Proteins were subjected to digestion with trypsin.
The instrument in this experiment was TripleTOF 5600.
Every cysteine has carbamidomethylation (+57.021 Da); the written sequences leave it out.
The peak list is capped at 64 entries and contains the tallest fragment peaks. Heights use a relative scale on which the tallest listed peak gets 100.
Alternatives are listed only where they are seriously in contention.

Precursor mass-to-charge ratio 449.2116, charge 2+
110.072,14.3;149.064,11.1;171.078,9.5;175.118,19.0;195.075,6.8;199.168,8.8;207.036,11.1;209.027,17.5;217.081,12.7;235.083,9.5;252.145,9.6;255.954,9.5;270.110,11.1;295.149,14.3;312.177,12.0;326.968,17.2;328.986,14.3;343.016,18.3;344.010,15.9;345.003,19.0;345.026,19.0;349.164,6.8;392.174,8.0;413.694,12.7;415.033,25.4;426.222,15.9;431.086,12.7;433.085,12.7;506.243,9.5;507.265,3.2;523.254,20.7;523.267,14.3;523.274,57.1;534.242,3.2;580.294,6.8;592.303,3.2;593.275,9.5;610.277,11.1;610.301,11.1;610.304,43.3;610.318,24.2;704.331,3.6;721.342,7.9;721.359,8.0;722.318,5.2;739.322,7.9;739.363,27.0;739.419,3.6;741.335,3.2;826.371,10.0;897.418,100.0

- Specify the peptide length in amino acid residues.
  8 residues long.

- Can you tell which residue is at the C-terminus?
  It is arginine (R).

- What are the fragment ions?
  - y1, 175.12
- y2, 312.18
- y3, 426.22
- y4, 523.27
- y5, 610.30
- y7, 826.37
- y7²⁺, 413.69
- y2-NH3, 295.15
- y4-NH3, 506.24
- y5-H2O, 592.30
- y5-NH3, 593.28
- y6-H2O, 721.34
- y6-NH3, 722.32
- b3-H2O, 270.11
- parent, 897.42
- PNH internal, 349.16
- imm H, 110.07

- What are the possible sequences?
  #1 ASESPNHR (prob. 99%)

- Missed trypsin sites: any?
  The peptide contains none.

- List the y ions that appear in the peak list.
  y1, y2, y3, y4, y5 and y7.

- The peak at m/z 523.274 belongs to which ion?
  The ion observed at m/z 523.274 is y4. It represents the last 4 residues (PNHR), charge 1+.